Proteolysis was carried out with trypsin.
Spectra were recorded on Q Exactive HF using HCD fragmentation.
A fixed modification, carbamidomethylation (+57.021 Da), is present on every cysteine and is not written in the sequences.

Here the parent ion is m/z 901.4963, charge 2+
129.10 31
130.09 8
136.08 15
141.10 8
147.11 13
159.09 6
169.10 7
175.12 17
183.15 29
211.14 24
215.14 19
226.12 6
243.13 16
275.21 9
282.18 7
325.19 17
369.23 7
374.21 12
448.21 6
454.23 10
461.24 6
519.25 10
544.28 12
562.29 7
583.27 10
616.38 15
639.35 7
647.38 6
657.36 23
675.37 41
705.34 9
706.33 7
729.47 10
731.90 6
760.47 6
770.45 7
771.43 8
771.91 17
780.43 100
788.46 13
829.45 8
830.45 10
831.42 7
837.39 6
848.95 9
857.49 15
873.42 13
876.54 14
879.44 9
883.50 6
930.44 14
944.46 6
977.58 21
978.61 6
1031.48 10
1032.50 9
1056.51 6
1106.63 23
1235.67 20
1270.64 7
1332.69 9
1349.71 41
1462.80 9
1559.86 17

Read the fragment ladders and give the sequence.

The precursor at m/z 901.4963, charge 2+, has a neutral mass of 1800.978 Da.

y series read C-terminus first; origin at water plus a proton (19.018):
y1 147.11: +128.09 = K
y2 275.21: +128.10 = K
y 616.38: +341.17 = a gap of unknown composition
y 729.47: +113.09 = L/I
y 876.54: +147.07 = F
y 977.58: +101.04 = T
y 1106.63: +129.05 = E
y 1235.67: +129.04 = E
y 1349.71: +114.04 = N
y 1462.80: +113.09 = L/I
y 1559.86: +97.06 = P
Whole peptide (MH+) minus the last y ion: 242.13 = a gap that fits E + L/I, or K + N (order open)

These singly charged ions give only part of the sequence: (242.13 Da)PLNEETFL(341.17 Da)KK. Mass does not tell L from I, so L stands for either.

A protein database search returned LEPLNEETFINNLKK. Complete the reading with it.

242.13 Da is LE, whose residues add up to 242.127.
341.17 Da is NNL, whose residues add up to 341.170.
Peptide mass: 1800.962 Da (calculated).

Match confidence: very high, 99%
Assignments: 147.11 y1, 275.21 y2, 616.38 y5, 729.47 y6, 876.54 y7, 977.58 y8, 1106.63 y9, 1235.67 y10, 1349.71 y11, 675.37 y11²⁺, 1462.80 y12, 731.90 y12²⁺, 1559.86 y13, 780.43 y13²⁺, 243.13 b2, 129.10 y1-H2O, 130.09 y1-NH3, 1332.69 y11-NH3, 771.43 y13-H2O²⁺, 771.91 y13-NH3²⁺, 1056.51 b9-NH3, 215.14 a2, 183.15 internal PL-CO, 211.14 internal PL, 325.19 internal PLN, 454.23 internal EPLN